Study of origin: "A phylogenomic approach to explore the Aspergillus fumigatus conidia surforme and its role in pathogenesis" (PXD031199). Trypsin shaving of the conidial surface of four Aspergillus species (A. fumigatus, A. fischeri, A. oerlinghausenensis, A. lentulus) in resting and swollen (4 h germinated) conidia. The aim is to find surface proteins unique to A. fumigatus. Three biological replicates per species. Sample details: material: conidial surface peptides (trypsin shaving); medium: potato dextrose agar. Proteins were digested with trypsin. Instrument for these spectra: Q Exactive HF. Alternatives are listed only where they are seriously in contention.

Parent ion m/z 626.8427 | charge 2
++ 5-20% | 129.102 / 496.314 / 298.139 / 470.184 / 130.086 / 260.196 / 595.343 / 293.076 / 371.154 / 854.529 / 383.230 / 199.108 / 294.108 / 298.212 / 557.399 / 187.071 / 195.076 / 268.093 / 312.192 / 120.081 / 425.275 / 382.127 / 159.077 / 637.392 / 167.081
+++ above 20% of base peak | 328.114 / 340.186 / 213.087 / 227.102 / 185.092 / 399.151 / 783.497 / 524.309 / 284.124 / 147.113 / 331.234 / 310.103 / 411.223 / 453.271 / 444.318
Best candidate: DPDAAPEIIAIK
Estimated probability: 75%
Could also be: DPDAAPEIIALK [25%]
Leucine and isoleucine cannot be told apart here.
Precursor neutral mass: 1251.671 Da
Peaks accounted for (first sequence):
y1+ 147.113
y2+ 260.196
y3+ 331.234
y4+ 444.318
y5+ 557.399
y7+ 783.497
y8+ 854.529
b2+ 213.087
b3+ 328.114
b4+ 399.151
b5+ 470.184
y1-H2O+ 129.102
y1-NH3+ 130.086
b2-H2O+ 195.076
b3-H2O+ 310.103
a2+ 185.092
a4+ 371.154
internal-DA-CO 159.077
internal-DA 187.071
internal-PE-CO 199.108
internal-PE 227.102
internal-PDA 284.124
internal-APE 298.139
internal-IIA 298.212
internal-PEI 340.186
internal-APEI 411.223
internal-PEII 453.271
internal-PEIIA 524.309
internal-PEIIAI 637.392